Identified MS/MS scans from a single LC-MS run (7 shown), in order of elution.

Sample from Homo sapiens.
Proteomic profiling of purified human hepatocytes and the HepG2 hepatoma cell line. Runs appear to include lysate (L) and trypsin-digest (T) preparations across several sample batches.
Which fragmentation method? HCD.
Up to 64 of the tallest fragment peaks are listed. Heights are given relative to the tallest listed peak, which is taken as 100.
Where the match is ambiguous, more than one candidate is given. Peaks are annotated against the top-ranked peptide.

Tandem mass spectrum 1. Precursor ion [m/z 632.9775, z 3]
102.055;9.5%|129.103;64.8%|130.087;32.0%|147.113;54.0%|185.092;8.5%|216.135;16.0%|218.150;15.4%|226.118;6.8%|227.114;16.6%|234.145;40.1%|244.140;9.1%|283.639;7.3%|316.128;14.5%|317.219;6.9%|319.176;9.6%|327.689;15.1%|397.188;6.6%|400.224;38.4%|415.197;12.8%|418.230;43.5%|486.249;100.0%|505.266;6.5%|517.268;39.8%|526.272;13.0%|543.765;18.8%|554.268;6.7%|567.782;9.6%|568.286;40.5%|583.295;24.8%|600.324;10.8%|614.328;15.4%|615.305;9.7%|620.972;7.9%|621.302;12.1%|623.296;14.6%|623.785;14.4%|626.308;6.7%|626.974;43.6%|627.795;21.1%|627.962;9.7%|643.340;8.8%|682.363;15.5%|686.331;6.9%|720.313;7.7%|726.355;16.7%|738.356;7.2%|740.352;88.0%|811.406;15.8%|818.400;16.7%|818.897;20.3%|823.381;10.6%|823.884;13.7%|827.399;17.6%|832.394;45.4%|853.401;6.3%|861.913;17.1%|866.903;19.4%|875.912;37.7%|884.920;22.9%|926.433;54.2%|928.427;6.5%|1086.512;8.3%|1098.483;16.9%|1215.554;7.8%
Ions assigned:
147.113: y_1 +K
234.145: y_2 +S
418.230: y_4 +PS
643.340: y_6 +PQ
400.224: y_7^2 +R
486.249: y_9^2 +GD
1086.512: y_10 +D
543.765: y_10^2
1215.554: y_11 +E
686.331: y_13^2 +GV
827.399: y_16^2 +GPQ
244.140: b_2 +SR
526.272: b_5 +GPQ
583.295: b_6 +G
682.363: b_7 +V
811.406: b_8 +E
926.433: b_9 +D
1098.483: b_11 +GD
627.795: b_12^2 +R
740.352: b_14^2 +PQ
832.394: b_16^2 +PS
875.912: b_17^2 +S
129.103: y_1-H2O
130.087: y_1-NH3
216.135: y_2-H2O
227.114: b_2-NH3
283.639: b_6-NH3^2
823.381: b_16-H2O^2
823.884: b_16-NH3^2
866.903: b_17-H2O^2
626.974: precursor-H2O^3
185.092: internal PS
226.118: internal PQ
102.055: E immonium
Possible sequences:
1. SRGPQGVEDGDRPQPSSK, probability 99%

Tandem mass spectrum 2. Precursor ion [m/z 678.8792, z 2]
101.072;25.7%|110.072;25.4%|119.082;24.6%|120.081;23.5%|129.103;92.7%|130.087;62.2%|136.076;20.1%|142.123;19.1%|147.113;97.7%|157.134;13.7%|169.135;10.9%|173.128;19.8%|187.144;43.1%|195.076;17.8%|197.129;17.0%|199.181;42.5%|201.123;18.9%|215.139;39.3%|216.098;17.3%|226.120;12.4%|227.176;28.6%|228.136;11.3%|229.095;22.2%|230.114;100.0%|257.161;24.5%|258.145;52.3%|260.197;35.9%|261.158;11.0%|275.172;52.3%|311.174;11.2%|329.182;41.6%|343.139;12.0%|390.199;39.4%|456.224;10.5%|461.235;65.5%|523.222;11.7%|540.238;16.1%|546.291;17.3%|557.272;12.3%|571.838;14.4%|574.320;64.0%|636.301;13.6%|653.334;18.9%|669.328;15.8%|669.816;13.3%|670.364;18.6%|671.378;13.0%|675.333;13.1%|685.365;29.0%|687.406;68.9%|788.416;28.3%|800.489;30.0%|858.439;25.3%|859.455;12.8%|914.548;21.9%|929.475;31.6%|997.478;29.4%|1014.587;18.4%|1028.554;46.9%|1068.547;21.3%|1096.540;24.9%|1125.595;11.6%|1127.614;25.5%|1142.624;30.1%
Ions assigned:
147.113: y_1 +K
275.172: y_2 +Q
390.199: y_3 +D
461.235: y_4 +A
574.320: y_5 +L
687.406: y_6 +L
800.489: y_7 +L
1142.624: y_10 +NNN
215.139: b_2 +LT
329.182: b_3 +N
557.272: b_5 +NN
129.103: y_1-H2O
130.087: y_1-NH3
257.161: y_2-H2O
258.145: y_2-NH3
1125.595: y_10-NH3
197.129: b_2-H2O
311.174: b_3-H2O
540.238: b_5-NH3
187.144: a_2
199.181: internal LL-CO
216.098: internal TN
227.176: internal LL
228.136: internal NL
229.095: internal NN
343.139: internal NNN
456.224: internal NNNL
101.072: Q immonium
Possible sequences:
1. LTNNNLLLADQK, probability 99%

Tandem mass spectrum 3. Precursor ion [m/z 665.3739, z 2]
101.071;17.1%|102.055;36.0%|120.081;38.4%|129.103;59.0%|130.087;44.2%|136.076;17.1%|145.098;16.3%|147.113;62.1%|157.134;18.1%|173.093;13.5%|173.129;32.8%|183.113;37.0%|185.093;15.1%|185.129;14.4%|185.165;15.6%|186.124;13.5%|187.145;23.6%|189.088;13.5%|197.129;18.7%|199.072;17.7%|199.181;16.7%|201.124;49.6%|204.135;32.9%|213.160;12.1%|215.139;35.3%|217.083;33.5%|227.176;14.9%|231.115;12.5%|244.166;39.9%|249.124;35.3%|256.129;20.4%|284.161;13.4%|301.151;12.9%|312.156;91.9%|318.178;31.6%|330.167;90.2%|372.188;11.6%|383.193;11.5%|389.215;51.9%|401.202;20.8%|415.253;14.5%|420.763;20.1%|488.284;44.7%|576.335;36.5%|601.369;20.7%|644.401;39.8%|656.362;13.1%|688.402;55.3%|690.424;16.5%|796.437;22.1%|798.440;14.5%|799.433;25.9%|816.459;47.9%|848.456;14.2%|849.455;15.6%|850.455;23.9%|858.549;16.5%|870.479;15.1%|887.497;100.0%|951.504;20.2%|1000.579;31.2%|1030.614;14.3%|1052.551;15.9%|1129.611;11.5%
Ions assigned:
147.113: y_1 +K
204.135: y_2 +G
318.178: y_3 +N
389.215: y_4 +A
488.284: y_5 +V
601.369: y_6 +I
688.402: y_7 +S
816.459: y_8 +Q
887.497: y_9 +A
1000.579: y_10 +I
201.124: b_2 +LS
330.167: b_3 +E
129.103: y_1-H2O
130.087: y_1-NH3
186.124: y_2-H2O
301.151: y_3-NH3
372.188: y_4-NH3
799.433: y_8-NH3
183.113: b_2-H2O
312.156: b_3-H2O
173.129: a_2
157.134: internal IA-CO
185.129: internal IA
185.165: internal IV-CO
189.088: internal SE-CO
199.072: internal SE-H2O
213.160: internal IV
217.083: internal SE
401.202: internal SEIA
101.071: Q immonium
102.055: E immonium
Possible sequences:
1. LSEIAQSIVANGK, probability 99%

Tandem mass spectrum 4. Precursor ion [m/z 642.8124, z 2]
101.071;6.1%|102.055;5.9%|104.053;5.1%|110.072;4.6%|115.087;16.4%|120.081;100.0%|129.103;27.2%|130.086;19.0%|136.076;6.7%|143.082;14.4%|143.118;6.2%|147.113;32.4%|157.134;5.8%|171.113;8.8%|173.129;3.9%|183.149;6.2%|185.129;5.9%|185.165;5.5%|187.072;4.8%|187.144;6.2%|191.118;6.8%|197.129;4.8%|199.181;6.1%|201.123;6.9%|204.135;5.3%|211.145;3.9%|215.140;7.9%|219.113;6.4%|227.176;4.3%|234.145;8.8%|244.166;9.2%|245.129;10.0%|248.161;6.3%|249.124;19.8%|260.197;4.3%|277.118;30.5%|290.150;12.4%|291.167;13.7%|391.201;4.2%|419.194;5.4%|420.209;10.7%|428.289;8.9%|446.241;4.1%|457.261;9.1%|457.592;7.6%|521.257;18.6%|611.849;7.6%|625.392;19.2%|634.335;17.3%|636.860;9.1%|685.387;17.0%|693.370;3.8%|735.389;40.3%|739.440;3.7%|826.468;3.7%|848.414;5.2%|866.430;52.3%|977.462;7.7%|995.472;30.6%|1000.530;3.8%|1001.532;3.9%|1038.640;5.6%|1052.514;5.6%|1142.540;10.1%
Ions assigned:
147.113: y_1 +K
234.145: y_2 +S
291.167: y_3 +G
420.209: y_4 +E
521.257: y_5 +T
735.389: y_7 +TL
866.430: y_8 +M
995.472: y_9 +E
1142.540: y_10 +F
143.082: b_2 +AA
290.150: b_3 +F
419.194: b_4 +E
129.103: y_1-H2O
130.086: y_1-NH3
848.414: y_8-H2O
977.462: y_9-H2O
115.087: a_2
391.201: a_4
187.072: internal EG
187.144: internal TL-CO
191.118: internal AF-CO
197.129: internal TL-H2O
215.140: internal TL
219.113: internal AF
249.124: internal FE-CO
277.118: internal FE
102.055: E immonium
104.053: M immonium
120.081: F immonium
Possible sequences:
1. AAFEMTLTEGSK, probability 99%

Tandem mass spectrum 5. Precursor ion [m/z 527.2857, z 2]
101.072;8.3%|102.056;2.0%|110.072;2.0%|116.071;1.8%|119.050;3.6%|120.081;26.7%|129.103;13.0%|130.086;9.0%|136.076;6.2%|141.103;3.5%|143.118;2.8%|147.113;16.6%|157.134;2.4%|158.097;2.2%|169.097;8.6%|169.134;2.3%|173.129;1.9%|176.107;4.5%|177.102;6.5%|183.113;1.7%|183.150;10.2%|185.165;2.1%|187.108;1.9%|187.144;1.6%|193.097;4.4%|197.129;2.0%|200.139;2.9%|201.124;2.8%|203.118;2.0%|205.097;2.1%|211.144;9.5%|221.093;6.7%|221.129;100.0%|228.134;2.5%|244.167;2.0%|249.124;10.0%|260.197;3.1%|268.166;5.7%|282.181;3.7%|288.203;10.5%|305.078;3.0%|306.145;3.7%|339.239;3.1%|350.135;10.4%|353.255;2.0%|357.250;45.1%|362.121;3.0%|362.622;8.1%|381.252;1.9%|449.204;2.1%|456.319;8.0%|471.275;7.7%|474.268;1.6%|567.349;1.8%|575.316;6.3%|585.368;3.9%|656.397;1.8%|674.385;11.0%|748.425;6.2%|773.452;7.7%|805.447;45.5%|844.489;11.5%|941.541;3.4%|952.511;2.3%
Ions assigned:
147.113: y_1 +K
260.197: y_2 +I
357.250: y_3 +P
456.319: y_4 +V
748.425: y_6 +YE
805.447: y_7 +G
952.511: y_8 +F
249.124: b_2 +TF
306.145: b_3 +G
129.103: y_1-H2O
130.086: y_1-NH3
339.239: y_3-H2O
567.349: y_5-H2O
221.129: a_2
169.134: internal VP-CO
177.102: internal FG-CO
183.150: internal PI-CO
193.097: internal GY-CO
197.129: internal VP
205.097: internal FG
211.144: internal PI
221.093: internal GY
350.135: internal GYE
449.204: internal GYEV
102.056: E immonium
120.081: F immonium
136.076: Y immonium
Possible sequences:
1. TFGYEVPIK, probability 99%

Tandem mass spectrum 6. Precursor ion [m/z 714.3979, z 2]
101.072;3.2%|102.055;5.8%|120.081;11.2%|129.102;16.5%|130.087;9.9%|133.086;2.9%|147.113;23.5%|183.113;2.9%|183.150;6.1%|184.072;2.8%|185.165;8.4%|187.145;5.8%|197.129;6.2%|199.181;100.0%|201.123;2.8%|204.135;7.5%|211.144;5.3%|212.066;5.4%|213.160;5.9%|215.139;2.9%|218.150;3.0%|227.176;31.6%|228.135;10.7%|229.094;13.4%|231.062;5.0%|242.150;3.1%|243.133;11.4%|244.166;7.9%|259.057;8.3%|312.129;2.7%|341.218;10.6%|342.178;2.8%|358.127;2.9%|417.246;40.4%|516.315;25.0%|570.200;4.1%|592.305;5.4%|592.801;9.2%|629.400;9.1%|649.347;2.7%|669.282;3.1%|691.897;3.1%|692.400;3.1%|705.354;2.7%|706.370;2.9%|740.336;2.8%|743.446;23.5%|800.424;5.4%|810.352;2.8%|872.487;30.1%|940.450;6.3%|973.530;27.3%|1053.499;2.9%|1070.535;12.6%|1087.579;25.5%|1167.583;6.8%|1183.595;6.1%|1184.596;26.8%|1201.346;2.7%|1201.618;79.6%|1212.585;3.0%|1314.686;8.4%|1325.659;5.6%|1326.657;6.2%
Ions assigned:
417.246: y_3 +REL
516.315: y_4 +V
629.400: y_5 +L
743.446: y_6 +N
872.487: y_7 +E
973.530: y_8 +T
1087.579: y_9 +N
1201.618: y_10 +N
1314.686: y_11 +I
227.176: b_2 +II
341.218: b_3 +N
243.133: y_2-H2O
1070.535: y_9-NH3
1183.595: y_10-H2O
1184.596: y_10-NH3
592.305: y_10-H2O^2
592.801: y_10-NH3^2
649.347: y_11-NH3^2
199.181: a_2
185.165: internal LV-CO
213.160: internal LV
228.135: internal IN
229.094: internal NN
342.178: internal INN
102.055: E immonium
Possible sequences:
1. IINNTENLVREL, probability 99%

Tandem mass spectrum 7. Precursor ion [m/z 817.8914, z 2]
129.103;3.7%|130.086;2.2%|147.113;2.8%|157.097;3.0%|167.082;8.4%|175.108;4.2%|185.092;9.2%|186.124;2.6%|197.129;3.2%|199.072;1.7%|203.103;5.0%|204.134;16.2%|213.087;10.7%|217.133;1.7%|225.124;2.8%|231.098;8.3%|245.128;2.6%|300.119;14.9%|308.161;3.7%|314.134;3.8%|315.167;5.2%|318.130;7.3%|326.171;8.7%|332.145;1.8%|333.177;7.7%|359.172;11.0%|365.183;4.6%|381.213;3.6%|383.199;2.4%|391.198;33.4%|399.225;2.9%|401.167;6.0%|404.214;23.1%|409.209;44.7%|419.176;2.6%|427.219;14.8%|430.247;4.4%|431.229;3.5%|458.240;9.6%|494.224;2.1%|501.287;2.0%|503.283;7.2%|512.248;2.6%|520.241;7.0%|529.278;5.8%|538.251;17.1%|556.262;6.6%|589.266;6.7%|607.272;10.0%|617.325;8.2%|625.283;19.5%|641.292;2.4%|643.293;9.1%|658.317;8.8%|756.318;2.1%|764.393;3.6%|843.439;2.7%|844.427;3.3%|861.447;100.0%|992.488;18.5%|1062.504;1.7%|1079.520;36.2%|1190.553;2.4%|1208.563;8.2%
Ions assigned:
147.113: y_1 +K
204.134: y_2 +G
333.177: y_3 +E
404.214: y_4 +A
503.283: y_5 +V
617.325: y_6 +N
764.393: y_7 +F
861.447: y_8 +P
431.229: y_8^2
992.488: y_9 +M
1079.520: y_10 +S
1208.563: y_11 +E
225.124: b_2 +(pyro)-QL
326.171: b_3 +T
427.219: b_4 +T
556.262: b_5 +E
643.293: b_6 +S
129.103: y_1-H2O
130.086: y_1-NH3
186.124: y_2-H2O
315.167: y_3-H2O
843.439: y_8-H2O
844.427: y_8-NH3
1190.553: y_11-H2O
308.161: b_3-H2O
409.209: b_4-H2O
538.251: b_5-H2O
625.283: b_6-H2O
756.318: b_7-H2O
197.129: a_2
399.225: a_4
175.108: internal TT-CO
185.092: internal TT-H2O
203.103: internal TT
213.087: internal TE-H2O
217.133: internal PF-CO
231.098: internal TE
245.128: internal PF
300.119: internal TES-H2O
314.134: internal TTE-H2O
318.130: internal TES
332.145: internal TTE
359.172: internal PFN
419.176: internal TTES
458.240: internal PFNV
529.278: internal PFNVA
658.317: internal PFNVAE
Possible sequences:
1. (pyro)-QLTTESMPFNVAEGK, probability 99%